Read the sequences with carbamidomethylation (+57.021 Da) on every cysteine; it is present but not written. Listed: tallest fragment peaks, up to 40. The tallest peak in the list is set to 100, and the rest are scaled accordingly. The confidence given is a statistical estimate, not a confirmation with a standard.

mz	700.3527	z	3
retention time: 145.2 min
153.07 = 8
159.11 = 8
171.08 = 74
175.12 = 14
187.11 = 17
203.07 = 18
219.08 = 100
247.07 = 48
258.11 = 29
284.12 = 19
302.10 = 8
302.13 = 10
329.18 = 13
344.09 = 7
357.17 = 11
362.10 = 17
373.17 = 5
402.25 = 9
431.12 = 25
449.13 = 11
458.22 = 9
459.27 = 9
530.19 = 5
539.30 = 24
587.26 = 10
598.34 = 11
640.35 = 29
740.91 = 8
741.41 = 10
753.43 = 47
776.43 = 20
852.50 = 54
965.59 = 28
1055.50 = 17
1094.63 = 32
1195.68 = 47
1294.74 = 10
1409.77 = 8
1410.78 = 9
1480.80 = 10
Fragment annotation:
- 175.12: y1 +R
- 402.25: y3 +LN
- 539.30: y4 +H
- 640.35: y5 +T
- 753.43: y6 +L
- 852.50: y7 +V
- 965.59: y8 +I
- 1094.63: y9 +E
- 1195.68: y10 +T
- 598.34: y10^2
- 1294.74: y11 +V
- 1409.77: y12 +D
- 1480.80: y13 +A
- 740.91: y13^2
- 776.43: y14^2 +A
- 247.07: b2 +DM
- 362.10: b3 +D
- 449.13: b4 +S
- 344.09: b3-H2O
- 431.12: b4-H2O
- 530.19: b5-H2O
- 219.08: a2
- 159.11: internal-SV-CO
- 187.11: internal-SV
- 203.07: internal-DS
- 258.11: internal-AAD
- 284.12: internal-DSV-H2O
- 302.13: internal-DSV
- 329.18: internal-SVAA
- 357.17: internal-VAAD
- 373.17: internal-DSVA
- 741.41: y13^2 M+1
- 1410.78: y12 M+1
First choice: DMDSVAADVTEIVLTHLNR
ID confidence: 0.99
Lower-ranked matches: none
Modified residues: none; Monoisotopic mass: 2098.0365 Da; Precursor error: -0.1 ppm; Backbone bonds with an ion: 16 of 18; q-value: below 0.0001; Protein: Thymidylate kinase (tmk, Q5LPV9); Protein's organism: Ruegeria pomeroyi; Precursor neutral mass: 2098.036 Da; Order not shown by the fragments: D1-M2, L17-N18

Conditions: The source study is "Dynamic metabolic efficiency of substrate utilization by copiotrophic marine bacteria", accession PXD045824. The study covers Alteromonas macleodii and Ruegeria pomeroyi DSS-3. Sample details: strain: DSS-3; material: cells; medium: acetate. Proteins were cut into peptides with trypsin. Acquired on Orbitrap Fusion.